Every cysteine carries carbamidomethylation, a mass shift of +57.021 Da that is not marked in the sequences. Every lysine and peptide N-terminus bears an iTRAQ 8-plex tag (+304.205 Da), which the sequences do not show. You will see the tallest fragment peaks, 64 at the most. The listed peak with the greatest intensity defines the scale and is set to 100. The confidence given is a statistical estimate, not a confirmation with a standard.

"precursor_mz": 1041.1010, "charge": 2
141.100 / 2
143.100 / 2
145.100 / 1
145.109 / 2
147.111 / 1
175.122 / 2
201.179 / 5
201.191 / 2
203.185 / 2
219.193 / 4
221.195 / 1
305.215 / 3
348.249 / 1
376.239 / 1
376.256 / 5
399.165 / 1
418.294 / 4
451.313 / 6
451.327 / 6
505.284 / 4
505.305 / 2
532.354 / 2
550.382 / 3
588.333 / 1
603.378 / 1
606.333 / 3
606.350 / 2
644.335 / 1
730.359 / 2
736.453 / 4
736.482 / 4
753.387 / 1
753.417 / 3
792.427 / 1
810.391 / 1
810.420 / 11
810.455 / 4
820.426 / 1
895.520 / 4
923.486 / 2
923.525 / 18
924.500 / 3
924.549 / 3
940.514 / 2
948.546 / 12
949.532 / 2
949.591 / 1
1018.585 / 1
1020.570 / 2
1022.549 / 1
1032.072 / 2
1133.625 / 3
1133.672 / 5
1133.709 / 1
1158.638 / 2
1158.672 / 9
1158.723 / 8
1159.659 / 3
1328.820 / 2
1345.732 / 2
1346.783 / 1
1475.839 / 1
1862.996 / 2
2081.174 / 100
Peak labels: 451.313 y1; 550.382 y2; 736.453 y3; 948.546 y5; 1158.672 y7; 1475.839 y10; 376.256 b1; 505.284 b2; 606.333 b3; 753.417 b4; 810.420 b5; 923.525 b6; 1020.570 b7; 1133.672 b8; 1345.732 b10; 588.333 b3-H2O; 792.427 b5-H2O; 348.249 a1; 1032.072 precursor-H2O++; 2081.174 precursor; 399.165 PDW internal
Ranking:
#1 AETFGIPIPDWVK [0.99]
Calculated mass: 2080.1818 Da
Mass error: +2.7 ppm
Share of listed intensity explained: 66%
Bonds covered: 11 of 12
Stretches of unproven order: P9-D10

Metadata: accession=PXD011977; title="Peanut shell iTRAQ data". The sample comes from Arachis hypogaea. Sample conditions: run type: fraction series; material: shell; extract: high-pH reversed-phase peptide fraction; itraq channels: mixed treatment conditions. Enzyme used for proteolysis: trypsin. Which instrument? TripleTOF 5600.